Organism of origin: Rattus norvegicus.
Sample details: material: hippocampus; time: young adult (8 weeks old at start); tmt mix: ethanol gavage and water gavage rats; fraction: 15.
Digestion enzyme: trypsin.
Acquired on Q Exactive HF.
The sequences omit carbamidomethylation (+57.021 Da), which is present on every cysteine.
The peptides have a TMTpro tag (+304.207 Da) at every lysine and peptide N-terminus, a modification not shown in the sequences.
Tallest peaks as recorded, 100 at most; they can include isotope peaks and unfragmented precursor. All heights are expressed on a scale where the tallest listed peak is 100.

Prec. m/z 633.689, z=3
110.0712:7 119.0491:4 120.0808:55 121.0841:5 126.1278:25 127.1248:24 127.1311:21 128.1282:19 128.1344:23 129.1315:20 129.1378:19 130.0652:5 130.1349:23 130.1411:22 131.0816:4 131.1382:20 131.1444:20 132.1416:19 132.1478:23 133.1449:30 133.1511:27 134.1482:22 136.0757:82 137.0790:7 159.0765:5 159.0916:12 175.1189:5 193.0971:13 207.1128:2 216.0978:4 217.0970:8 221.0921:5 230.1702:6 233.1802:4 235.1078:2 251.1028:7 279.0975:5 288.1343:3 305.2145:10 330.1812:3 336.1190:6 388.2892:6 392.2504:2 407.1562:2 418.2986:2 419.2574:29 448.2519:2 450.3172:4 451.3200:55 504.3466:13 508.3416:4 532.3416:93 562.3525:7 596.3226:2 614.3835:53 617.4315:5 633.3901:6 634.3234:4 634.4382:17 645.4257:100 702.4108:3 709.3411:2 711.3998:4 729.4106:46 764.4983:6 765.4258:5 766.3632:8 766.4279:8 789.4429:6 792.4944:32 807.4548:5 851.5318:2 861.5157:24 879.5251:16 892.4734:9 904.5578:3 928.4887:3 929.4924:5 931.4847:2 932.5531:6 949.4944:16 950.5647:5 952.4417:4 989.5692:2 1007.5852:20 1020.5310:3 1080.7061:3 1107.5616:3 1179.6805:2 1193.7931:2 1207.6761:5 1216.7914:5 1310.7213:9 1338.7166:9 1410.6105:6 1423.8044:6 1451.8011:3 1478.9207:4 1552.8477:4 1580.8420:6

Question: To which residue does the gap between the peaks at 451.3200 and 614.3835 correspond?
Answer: Delta = 163.0635; match: tyrosine (Y) (residue mass 163.0633).

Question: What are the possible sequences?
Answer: NILFSAGYDYK
Estimated confidence: 99%
Could also be: nothing close

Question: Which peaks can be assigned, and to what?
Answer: b3+ = 645.43 | b2+ = 532.34 | Y immonium = 136.08 | F immonium = 120.08 | y1+ = 451.32 | y2+ = 614.38 | y3+ = 729.41 | b4+ = 792.49 | tag reporter = 133.14 | b1+ = 419.26 | tag reporter = 133.15 | tag reporter = 126.13 | b5-H2O+ = 861.52 | tag reporter = 127.12 | tag reporter = 128.13 | tag reporter = 132.15 | tag reporter = 130.13 | tag reporter = 134.15 | tag reporter = 130.14 | tag reporter = 127.13 | tag reporter = 131.14 | tag reporter = 129.13 | b7+ = 1007.59 | tag reporter = 131.14 | tag reporter = 132.14 | tag reporter = 129.14 | tag reporter = 128.13 | y5+ = 949.49 | b5+ = 879.53 | int. GY-CO = 193.10 | a2+ = 504.35 | whole tag = 305.21 | y4+ = 892.47 | int. FS-H2O = 217.10 | Y immonium isotope = 137.08 | int. YD-CO = 251.10 | b6-H2O+ = 932.55 | int. GYD = 336.12 | a4+ = 764.50 | a3+ = 617.43 | int. YD = 279.10 | b6+ = 950.56 | int. SA = 159.08 | F immonium isotope = 121.08 | int. GY = 221.09 | int. SAG = 216.10 | int. SA-CO = 131.08 | y3-H2O+ = 711.40 | y6+ = 1020.53 | y7+ = 1107.56 | int. FS = 235.11 | int. AGYD = 407.16 | a5+ = 851.53 | int. FS-CO = 207.11 | b7-H2O+ = 989.57 | y5-H2O+ = 931.48

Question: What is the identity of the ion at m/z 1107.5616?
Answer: m/z 1107.5616 represents y7+, namely the last 7 residues (SAGYDYK), charge 1+.

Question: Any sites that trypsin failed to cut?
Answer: None present.